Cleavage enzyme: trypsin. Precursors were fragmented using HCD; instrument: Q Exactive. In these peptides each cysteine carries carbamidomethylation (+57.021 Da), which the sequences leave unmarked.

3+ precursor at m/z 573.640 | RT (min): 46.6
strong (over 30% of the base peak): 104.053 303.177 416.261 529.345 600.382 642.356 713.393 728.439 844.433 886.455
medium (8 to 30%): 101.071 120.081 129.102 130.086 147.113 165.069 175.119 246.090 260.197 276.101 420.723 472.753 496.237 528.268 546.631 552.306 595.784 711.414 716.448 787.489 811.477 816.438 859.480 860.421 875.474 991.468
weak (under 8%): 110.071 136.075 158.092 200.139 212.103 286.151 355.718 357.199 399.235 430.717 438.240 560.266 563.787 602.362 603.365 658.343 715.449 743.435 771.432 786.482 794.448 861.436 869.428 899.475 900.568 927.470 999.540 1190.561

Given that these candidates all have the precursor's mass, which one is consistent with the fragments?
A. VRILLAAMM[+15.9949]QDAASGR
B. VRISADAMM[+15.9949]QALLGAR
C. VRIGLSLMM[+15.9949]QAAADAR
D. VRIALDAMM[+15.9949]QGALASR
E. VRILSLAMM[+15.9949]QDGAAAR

B

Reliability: good, 85%
Runners-up: VRISADAM[+15.9949]MQALLGAR, speculative, 10%
Peak annotations (best match):
Imm-Q 101.071
Imm-M 104.053
b2-NH3++ 120.081
y1-NH3 158.092
y1 175.119
internal M[+15.9949]Q 276.101
y3-NH3 286.151
y3 303.177
b7++ 357.199
y4-NH3 399.235
y4 416.261
y8++ 438.240
b9++ 496.237
y5 529.345
prec-CH4SO+++ 552.306
b10++ 560.266
b11++ 595.784
y6 600.382
b6 642.356
y7-NH3 711.414
b7 713.393
y7 728.439
y8-CH4SO 811.477
a8 816.438
b8 844.433
y8 875.474
b9-CH4SO 927.470
b9 991.468
b11 1190.561